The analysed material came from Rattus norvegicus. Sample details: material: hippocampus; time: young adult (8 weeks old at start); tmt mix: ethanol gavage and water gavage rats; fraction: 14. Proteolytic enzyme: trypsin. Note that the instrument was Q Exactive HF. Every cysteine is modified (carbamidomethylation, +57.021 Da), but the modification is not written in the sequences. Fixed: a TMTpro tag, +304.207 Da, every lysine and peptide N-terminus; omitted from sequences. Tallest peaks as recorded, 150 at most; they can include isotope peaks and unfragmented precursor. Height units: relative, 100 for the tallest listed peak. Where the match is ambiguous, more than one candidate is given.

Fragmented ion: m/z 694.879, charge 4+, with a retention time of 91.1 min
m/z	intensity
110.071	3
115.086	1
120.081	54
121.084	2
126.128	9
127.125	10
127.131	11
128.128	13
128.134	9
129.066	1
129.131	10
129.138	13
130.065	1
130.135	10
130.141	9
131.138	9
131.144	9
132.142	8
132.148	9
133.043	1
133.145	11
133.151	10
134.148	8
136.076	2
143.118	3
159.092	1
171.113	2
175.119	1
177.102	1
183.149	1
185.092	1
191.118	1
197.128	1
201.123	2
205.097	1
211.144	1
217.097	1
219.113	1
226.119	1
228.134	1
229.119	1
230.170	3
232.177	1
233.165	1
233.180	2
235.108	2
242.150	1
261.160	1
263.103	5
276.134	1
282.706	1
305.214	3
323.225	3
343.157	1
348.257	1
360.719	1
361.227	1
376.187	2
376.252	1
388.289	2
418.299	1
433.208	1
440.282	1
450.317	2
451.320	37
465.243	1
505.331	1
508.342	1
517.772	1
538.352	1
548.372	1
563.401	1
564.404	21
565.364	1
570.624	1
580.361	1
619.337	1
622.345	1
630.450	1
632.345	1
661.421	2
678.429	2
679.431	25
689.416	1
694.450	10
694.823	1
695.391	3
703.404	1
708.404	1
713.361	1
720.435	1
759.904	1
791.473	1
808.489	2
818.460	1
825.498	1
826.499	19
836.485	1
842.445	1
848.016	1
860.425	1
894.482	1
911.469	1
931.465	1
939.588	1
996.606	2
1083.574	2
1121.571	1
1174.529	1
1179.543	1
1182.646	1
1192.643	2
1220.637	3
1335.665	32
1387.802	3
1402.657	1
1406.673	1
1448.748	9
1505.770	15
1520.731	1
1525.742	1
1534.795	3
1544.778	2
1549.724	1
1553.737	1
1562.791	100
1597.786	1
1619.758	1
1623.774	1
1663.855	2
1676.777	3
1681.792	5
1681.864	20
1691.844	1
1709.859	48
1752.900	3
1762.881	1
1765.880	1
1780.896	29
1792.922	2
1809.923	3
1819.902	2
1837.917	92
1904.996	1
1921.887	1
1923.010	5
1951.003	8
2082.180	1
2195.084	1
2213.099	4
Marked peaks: 120.081: imm(F) | 121.084: imm(F) M+1 | 126.128: tag reporter | 127.125: tag reporter | 127.131: tag reporter | 128.128: tag reporter | 128.134: tag reporter | 129.066: int(AG) | 129.131: tag reporter | 129.138: tag reporter | 130.135: tag reporter | 130.141: tag reporter | 131.138: tag reporter | 131.144: tag reporter | 132.142: tag reporter | 132.148: tag reporter | 133.043: imm(C(cam)) | 133.145: tag reporter | 133.151: tag reporter | 134.148: tag reporter | 143.118: int(LG-CO) | 171.113: int(LG) | 177.102: int(GF-CO) | 191.118: int(FA-CO) | 201.123: int(DL-CO) | 205.097: int(GF) | 219.113: int(FA) | 228.134: int(LGG) | 229.119: int(DL) | 233.165: int(LF-CO) | 235.108: int(FD-CO) | 242.150: int(AGL) | 261.160: int(LF) | 263.103: int(FD) | 276.134: int(GFA) | 282.706: y2++ | 305.214: tag ion | 348.257: a1+ | 360.719: b4++ | 376.187: int(LFD) | 376.252: b1+ | 433.208: int(GLFD) | 451.320: y1+ | 517.772: b7++ | 564.404: y2+ | 661.421: y3-H2O+ | 679.431: y3+ | 703.404: b4-NH3+ | 720.435: b4+ | 808.489: y4-H2O+ | 826.499: y4+ | 939.588: y5+ | 996.606: y6+ | 1121.571: b8+ | 1192.643: a9+ | 1220.637: b9+ | 1335.665: b10+ | 1448.748: b11+ | 1505.770: b12+ | 1534.795: a13+ | 1544.778: b13-H2O+ | 1562.791: b13+ | 1681.864: a14+ | 1691.844: b14-H2O+ | 1709.859: b14+ | 1752.900: a15+ | 1762.881: b15-H2O+ | 1780.896: b15+ | 1809.923: a16+ | 1819.902: b16-H2O+ | 1837.917: b16+ | 1923.010: a17+ | 1951.003: b17+ | 2195.084: b19-H2O+ | 2213.099: b19+
Putative IDs: {"ATSRPGCSVDLGGFAGLFDLK": "99%"}
Mods: only the fixed ones | Theoretical neutral mass: 2775.4875 Da | Intensity explained: 89% | Bond coverage: 16 of 20